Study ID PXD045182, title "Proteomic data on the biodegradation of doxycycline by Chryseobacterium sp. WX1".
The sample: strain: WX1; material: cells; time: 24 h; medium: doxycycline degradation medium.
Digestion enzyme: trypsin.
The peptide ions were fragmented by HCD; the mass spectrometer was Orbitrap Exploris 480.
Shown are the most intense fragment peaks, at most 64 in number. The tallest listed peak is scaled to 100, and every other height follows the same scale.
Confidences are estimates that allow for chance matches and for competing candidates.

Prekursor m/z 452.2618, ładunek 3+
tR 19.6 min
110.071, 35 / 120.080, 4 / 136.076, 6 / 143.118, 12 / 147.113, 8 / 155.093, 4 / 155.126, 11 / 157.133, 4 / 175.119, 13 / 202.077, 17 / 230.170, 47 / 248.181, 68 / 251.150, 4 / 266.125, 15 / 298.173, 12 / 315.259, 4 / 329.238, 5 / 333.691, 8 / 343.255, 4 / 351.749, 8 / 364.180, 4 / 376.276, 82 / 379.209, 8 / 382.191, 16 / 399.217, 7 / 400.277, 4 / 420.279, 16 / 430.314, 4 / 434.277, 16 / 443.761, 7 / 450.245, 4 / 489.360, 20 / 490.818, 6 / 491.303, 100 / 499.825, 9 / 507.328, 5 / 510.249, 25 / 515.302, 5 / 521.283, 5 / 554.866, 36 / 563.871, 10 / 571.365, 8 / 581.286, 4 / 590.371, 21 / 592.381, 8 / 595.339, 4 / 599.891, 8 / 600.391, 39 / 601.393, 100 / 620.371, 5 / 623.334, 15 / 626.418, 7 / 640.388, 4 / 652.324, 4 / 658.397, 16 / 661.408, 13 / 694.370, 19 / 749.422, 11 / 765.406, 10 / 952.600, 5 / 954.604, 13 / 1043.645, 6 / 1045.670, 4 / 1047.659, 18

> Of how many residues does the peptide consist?
The peptide is 10 residues long.

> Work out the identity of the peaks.
491.303 y2; 376.276 y1; 230.170 intact tag; 110.071 imm. H; 510.249 b4; 590.371 y3; 694.370 b6; 382.191 b3; 623.334 b5; 661.408 y4; 765.406 b7; 379.209 int. IHQ; 450.245 int. HQLA; 364.180 b3-H2O; 595.339 a5

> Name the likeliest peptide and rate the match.
MIHQLAAVDK(+229.16)
Reliability: 99%
Next best: -

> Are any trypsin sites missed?
Count: 0.

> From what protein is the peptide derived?
Acyl-ACP--UDP-N-acetylglucosamine O-acyltransferase (EG352_10240, A0A1Z3W3Q0, Chryseobacterium indologenes), residues 1 to 10 (shared; other genes: 3).

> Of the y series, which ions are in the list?
y1, y2, y3 and y4.

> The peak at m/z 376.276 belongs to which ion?
Assignment for m/z 376.276: y1, i.e. the last residue (K), charge 1+.